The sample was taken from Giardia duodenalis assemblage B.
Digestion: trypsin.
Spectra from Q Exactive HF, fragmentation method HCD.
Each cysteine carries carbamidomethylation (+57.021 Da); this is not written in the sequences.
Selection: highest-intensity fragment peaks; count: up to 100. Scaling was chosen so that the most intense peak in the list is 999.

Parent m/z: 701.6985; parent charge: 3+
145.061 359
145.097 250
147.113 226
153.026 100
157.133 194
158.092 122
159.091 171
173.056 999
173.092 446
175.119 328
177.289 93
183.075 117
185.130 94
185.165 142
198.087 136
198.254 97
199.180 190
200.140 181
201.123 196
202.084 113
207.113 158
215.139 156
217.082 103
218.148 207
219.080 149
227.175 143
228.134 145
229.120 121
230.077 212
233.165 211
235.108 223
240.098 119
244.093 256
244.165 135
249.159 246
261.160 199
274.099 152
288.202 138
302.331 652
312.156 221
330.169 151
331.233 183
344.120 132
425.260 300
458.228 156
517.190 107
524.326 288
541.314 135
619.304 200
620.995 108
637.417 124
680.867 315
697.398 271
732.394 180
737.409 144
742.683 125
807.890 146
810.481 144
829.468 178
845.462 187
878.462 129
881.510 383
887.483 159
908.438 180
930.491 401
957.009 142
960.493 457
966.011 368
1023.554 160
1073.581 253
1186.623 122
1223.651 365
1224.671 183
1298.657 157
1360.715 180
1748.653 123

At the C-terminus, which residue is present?
R (arginine).

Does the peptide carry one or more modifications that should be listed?
Yes. To report: carbamylation on the N-terminus.

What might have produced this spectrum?
(carb)-EASDAIIHSLEQELVHLR (prob. 0.90)

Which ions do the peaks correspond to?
[(145.061, "a(1)+"), (158.092, "y(1)-NH3+"), (173.056, "b(1)+"), (175.119, "y(1)+"), (244.093, "b(2)+"), (288.202, "y(2)+"), (425.260, "y(3)+"), (517.190, "b(5)+"), (524.326, "y(4)+"), (637.417, "y(5)+"), (680.867, "y(11)++"), (737.409, "y(12)++"), (829.468, "y(14)++"), (878.462, "y(15)-NH3++"), (908.438, "b(16)++"), (930.491, "y(16)++"), (957.009, "y(17)-H2O++"), (966.011, "y(17)++"), (1023.554, "y(8)+"), (1223.651, "y(10)+"), (1360.715, "y(11)+")]